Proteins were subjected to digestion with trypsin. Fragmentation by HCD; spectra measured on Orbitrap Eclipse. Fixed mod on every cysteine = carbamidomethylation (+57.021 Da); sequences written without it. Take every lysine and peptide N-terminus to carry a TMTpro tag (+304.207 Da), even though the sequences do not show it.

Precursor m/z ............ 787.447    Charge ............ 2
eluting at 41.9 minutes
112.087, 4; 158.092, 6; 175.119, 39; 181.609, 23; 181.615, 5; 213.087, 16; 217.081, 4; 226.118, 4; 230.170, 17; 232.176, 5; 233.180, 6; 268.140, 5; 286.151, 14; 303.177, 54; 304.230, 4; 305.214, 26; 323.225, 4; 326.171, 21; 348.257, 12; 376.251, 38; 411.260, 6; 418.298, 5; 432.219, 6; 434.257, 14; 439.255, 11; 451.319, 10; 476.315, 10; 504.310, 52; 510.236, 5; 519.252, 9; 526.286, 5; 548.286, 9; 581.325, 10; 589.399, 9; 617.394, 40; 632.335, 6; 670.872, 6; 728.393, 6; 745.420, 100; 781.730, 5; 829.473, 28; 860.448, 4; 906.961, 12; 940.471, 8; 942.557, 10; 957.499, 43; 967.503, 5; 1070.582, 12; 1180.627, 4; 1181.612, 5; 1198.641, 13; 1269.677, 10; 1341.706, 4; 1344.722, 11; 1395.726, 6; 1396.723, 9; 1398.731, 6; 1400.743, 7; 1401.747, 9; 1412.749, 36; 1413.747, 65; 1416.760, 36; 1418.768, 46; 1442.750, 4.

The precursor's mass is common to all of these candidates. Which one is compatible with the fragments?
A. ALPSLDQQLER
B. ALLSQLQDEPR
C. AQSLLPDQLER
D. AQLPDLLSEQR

Candidate D, AQLPDLLSEQR.

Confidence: 99%
Annotated peaks: y(6) (745.42) | y(2) (303.18) | b(2) (504.31) | y(8) (957.50) | b(3) (617.39) | y(1) (175.12) | b(1) (376.25) | b(5) (829.47) | cleaved tag (305.21) | internal LPD (326.17) | internal PD (213.09) | y(2)-NH3 (286.15) | y(10) (1198.64) | a(1) (348.26) | y(9) (1070.58) | internal LPDL (439.26) | a(2) (476.32) | b(6) (942.56) | a(3) (589.40) | y(4) (519.25) | y(8)-NH3 (940.47) | y(1)-NH3 (158.09) | y(3) (432.22) | y(5) (632.34) | y(6)-NH3 (728.39) | internal PDLLS (526.29) | y(10)-NH3 (1181.61) | y(7) (860.45) | internal SE (217.08) | y(10)-H2O (1180.63) | imm R-NH3 (112.09)